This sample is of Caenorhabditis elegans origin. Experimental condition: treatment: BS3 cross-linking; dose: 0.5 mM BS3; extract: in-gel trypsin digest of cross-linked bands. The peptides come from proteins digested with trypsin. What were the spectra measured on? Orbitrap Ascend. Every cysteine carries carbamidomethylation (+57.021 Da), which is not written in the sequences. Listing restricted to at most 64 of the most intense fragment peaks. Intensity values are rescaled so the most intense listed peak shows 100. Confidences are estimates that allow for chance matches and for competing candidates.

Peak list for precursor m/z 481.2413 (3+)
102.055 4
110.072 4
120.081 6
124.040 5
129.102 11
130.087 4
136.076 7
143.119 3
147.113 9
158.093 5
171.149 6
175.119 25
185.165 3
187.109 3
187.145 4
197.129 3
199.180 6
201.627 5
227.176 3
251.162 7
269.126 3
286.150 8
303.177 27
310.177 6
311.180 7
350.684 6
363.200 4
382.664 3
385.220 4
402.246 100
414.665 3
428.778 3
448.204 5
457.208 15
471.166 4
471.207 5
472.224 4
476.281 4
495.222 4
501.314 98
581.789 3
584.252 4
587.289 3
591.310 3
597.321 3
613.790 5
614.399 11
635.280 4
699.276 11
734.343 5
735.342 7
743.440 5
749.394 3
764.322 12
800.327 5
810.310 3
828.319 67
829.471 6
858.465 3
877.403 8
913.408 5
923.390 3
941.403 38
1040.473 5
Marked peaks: {"y1 +R": 175.119, "y2 +Q": 303.177, "y3 +V": 402.246, "y3++": 201.627, "y4 +V": 501.314, "y4++": 251.162, "y5 +I": 614.399, "y6 +E": 743.440, "y7 +D": 858.465, "b4": 471.166, "b5 +L": 584.252, "b6 +D": 699.276, "b7 +E": 828.319, "b7++": 414.665, "b8 +I": 941.403, "b8++": 471.207, "b9 +V": 1040.473, "y1-NH3": 158.093, "y2-NH3": 286.150, "y3-NH3": 385.220, "b6-CH4SO": 635.280, "b7-CH4SO": 764.322, "b7-H2O": 810.310, "b8-CH4SO": 877.403, "b8-H2O": 923.390, "a7": 800.327, "a8": 913.408, "EHLD internal": 495.222, "immonium E": 102.055, "immonium H": 110.072}
Possible sequences:
1) GM[+15.9949]EHLDEIVVQR (prob. 0.90)
2) GMEH[+15.9949]LDEIVVQR (prob. 0.05)
Positional isomers that this scan does not fully resolve.
Precursor mass error: -0.7 ppm; Intensity explained: 74%; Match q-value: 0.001; Source protein: Mitotic chromosome and X-chromosome-associated protein mix-1 (mix-1, Q09591); Location: 90-101; Protein's organism: Caenorhabditis elegans; Cleavage: one end was not made by the enzyme; Residues the ladder does not order: G1-H4